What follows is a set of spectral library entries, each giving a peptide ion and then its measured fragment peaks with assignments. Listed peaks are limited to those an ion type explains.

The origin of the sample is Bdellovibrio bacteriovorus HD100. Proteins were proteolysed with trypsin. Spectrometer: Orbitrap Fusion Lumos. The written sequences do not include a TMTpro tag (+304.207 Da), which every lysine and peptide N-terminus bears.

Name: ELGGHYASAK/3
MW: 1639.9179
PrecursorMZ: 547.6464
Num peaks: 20
110.071 54 H immonium
305.215 8 cleaved tag
399.725 76 b5^2
406.262 2 a1
434.256 14 b1
451.320 25 y1
481.256 13 b6^2
516.774 7 b7^2
522.356 18 y2
551.285 9 b8-H2O^2
604.363 13 b3
609.388 38 y3
633.389 5 a4
661.383 100 b4
680.425 38 y4
770.447 10 a5
798.441 16 b5
843.490 14 y5
933.512 2 a6
961.501 2 b6
Confidence: 99%

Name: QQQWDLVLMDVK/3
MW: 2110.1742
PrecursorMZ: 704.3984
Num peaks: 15
159.091 14 W immonium
302.113 27 int(WD)
305.213 13 cleaved tag
430.171 11 int(QWD)
433.272 33 b1
451.320 100 y1
550.386 53 y2
561.331 32 b2
665.414 51 y3
689.388 73 b3
796.458 23 y4
909.540 24 y5
990.493 84 b5
1103.583 32 b6
1202.650 12 b7
Confidence: 99%